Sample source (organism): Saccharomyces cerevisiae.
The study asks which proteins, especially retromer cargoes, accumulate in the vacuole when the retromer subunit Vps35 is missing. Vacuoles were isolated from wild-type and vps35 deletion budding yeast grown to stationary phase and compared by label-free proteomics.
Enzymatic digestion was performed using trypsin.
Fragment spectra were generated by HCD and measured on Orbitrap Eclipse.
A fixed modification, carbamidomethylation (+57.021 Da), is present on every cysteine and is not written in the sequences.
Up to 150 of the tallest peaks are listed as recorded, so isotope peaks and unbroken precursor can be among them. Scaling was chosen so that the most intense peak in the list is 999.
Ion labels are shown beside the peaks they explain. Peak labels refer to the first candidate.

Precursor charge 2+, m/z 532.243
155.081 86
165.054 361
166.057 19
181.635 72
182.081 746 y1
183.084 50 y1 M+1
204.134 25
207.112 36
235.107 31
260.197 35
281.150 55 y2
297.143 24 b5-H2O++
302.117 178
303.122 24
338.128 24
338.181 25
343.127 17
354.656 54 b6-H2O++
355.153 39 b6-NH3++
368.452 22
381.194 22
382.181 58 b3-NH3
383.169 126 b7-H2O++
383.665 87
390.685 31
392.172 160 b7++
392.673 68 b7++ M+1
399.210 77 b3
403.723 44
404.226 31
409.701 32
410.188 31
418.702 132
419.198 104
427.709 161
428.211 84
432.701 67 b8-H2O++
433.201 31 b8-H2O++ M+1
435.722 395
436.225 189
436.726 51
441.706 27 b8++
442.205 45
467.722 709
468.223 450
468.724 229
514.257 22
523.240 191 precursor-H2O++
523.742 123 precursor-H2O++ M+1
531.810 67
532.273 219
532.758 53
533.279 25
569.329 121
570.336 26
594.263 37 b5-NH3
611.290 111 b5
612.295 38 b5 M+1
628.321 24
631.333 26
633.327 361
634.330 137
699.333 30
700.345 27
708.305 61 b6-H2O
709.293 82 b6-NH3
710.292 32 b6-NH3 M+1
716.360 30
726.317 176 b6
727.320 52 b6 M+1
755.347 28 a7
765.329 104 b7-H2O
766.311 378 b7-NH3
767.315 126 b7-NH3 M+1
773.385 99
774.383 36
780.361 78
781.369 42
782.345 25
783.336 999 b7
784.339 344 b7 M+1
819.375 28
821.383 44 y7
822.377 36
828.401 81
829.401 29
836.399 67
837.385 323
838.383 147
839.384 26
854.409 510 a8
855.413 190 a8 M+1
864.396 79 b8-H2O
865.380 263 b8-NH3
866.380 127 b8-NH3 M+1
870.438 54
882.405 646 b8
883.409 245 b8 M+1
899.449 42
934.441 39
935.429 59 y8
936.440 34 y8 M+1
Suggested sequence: QNRPDDGVY
Posterior probability: 0.99
PTMs: none; Theoretical neutral mass: 1062.4730 Da; Intensity explained: 52%; Bond coverage: 7 of 8; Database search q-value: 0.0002; Protein's organism: Saccharomyces cerevisiae; Measured neutral mass: 1062.471 Da; Specificity: one end was not made by the enzyme; Order taken from the database: P4-D5